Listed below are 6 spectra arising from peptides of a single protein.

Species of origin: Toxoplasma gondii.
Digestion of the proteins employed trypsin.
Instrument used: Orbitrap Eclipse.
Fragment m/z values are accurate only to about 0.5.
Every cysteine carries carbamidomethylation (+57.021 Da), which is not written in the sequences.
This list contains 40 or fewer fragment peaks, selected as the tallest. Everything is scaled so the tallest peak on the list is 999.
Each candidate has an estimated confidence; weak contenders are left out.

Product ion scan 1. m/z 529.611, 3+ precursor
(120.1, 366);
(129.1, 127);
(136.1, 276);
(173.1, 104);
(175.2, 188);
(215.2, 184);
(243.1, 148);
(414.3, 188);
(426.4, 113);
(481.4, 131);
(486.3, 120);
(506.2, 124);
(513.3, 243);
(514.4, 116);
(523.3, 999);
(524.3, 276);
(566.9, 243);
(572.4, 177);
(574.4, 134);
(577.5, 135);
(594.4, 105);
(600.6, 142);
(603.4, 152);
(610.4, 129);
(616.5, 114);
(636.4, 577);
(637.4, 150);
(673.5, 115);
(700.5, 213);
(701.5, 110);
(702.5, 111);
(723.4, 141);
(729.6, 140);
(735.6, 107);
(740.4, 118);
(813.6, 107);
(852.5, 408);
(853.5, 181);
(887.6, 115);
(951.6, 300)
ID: LETHLEEVLGQYR [confident]
Annotated peaks: Imm-Y at 136.1, y1 at 175.2, a2 at 215.2, b2 at 243.1, b4 at 481.4, y4 at 523.3, y4 13C at 524.3, b5 at 594.4, b11-H2O++ at 616.5, y5 at 636.4, y5 13C at 637.4, b6 at 723.4, y6 at 735.6, b7 at 852.5, b7 13C at 853.5, b8 at 951.6

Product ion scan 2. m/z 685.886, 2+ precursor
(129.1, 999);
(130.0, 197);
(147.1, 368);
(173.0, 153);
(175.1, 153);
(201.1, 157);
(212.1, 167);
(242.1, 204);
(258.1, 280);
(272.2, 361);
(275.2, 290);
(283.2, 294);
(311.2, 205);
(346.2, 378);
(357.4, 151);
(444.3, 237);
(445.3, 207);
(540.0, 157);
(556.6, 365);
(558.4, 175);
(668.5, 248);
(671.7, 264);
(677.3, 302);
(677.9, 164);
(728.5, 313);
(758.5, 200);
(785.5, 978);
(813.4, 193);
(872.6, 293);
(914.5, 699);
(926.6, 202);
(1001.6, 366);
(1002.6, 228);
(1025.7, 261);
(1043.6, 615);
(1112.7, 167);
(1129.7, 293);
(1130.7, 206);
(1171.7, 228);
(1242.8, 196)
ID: KLQENAEIVAGAK [confident]
Annotated peaks: y1-H2O at 129.1, y1 at 147.1, y2-NH3 at 201.1, b2 at 242.1, y3-NH3 at 258.1, y3 at 275.2, y4 at 346.2, y6 at 558.4, parent-H2O++ at 677.3, y8 at 758.5, b7 at 813.4, y9 at 872.6, b8 at 926.6, y10 at 1001.6, y10 13C at 1002.6, b9 at 1025.7, y11-NH3 at 1112.7, y11 at 1129.7, y11 13C at 1130.7, y12 at 1242.8

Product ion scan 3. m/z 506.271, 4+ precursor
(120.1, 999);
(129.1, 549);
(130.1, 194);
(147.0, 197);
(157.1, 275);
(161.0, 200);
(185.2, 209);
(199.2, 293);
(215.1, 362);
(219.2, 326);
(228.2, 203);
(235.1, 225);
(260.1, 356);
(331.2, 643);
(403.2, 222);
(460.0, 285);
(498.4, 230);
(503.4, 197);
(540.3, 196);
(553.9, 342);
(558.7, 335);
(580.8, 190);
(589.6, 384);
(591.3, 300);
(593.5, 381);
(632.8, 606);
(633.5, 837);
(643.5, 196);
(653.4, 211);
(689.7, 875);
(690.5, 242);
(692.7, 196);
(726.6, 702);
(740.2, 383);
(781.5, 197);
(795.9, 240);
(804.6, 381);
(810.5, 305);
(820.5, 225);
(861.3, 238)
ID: TSLIETLSATSHQIHVER [confident]
Annotated peaks: y1-H2O at 157.1, a2 at 161.0, y3 at 403.2, y7++ or y12+++ at 460.0, y8++ at 503.4, y4 at 540.3, y9++ at 553.9, y10++ at 589.6, y11++ at 632.8, y5 at 653.4, y12++ at 689.7, y13++ at 740.2, y6 at 781.5, y14++ at 804.6, b15++ at 810.5, y15++ at 861.3

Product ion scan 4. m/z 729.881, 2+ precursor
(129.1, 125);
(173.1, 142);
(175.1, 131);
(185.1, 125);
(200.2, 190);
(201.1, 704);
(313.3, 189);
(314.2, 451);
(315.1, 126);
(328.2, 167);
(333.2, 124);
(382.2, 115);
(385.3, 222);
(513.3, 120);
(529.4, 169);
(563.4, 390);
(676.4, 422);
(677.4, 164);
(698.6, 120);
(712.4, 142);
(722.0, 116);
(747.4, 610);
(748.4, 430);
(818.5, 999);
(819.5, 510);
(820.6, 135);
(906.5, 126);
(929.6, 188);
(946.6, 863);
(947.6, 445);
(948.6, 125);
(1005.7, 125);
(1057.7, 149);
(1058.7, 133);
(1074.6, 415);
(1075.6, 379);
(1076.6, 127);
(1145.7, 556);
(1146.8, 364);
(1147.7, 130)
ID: AEIAQQAALTEASR [confident]
Annotated peaks: a2 at 173.1, y1 at 175.1, b2 at 201.1, b3 at 314.2, y3 at 333.2, b4 at 385.3, b5 at 513.3, y5 at 563.4, y6 at 676.4, y6 13C at 677.4, b7 at 712.4, y7 at 747.4, y8 at 818.5, y8 13C at 819.5, y9-NH3 at 929.6, y9 at 946.6, y9 13C at 947.6, y10-NH3 at 1057.7, y10 at 1074.6, y11 at 1145.7, y11 13C at 1146.8

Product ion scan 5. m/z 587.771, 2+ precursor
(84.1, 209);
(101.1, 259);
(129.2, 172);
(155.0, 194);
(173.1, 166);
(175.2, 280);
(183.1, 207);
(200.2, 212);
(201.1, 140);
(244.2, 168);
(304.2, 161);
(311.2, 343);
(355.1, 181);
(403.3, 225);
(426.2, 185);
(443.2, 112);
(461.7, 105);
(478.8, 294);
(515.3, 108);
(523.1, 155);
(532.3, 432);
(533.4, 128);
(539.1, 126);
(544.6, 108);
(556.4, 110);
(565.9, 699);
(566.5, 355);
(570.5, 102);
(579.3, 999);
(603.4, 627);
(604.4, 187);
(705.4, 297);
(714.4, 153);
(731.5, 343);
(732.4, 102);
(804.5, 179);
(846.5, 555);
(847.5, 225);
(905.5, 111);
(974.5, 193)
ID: EAQDQAEVER [confident]
Annotated peaks: a2 at 173.1, y1 at 175.2, b2-H2O at 183.1, b2 at 201.1, y2 at 304.2, b3-H2O at 311.2, y3 at 403.3, b4-H2O at 426.2, y4-NH3 at 515.3, y4 at 532.3, y4 13C at 533.4, y5 at 603.4, y5 13C at 604.4, y6-NH3 at 714.4, y6 at 731.5, y6 13C at 732.4, y7 at 846.5, y7 13C at 847.5, y8 at 974.5

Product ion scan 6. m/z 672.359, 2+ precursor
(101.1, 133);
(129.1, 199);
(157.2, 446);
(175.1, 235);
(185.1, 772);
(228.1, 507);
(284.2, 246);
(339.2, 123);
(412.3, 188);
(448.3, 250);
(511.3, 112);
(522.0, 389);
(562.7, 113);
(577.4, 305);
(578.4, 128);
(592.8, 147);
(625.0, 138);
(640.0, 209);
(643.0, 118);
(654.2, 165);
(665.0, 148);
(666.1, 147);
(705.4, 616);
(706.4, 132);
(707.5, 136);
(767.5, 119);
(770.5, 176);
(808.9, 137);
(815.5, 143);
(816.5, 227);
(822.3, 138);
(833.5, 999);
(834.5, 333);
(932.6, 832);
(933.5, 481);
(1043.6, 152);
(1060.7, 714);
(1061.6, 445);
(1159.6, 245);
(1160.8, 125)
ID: ALVQVQQECLR [confident]
Annotated peaks: a2 or y1-H2O at 157.2, y1 at 175.1, b2 at 185.1, b3 at 284.2, b4 at 412.3, y3 at 448.3, b5 at 511.3, y8-H2O++ at 522.0, y4 at 577.4, y4 13C at 578.4, y5 at 705.4, y5 13C at 706.4, b7 at 767.5, y6-H2O at 815.5, y6 at 833.5, y6 13C at 834.5, y7 at 932.6, y7 13C at 933.5, y8-NH3 at 1043.6, y8 at 1060.7, y8 13C at 1061.6, y9 at 1159.6, y9 13C at 1160.8

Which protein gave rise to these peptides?
Uncharacterized protein (TGME49_225340, S8EUD9).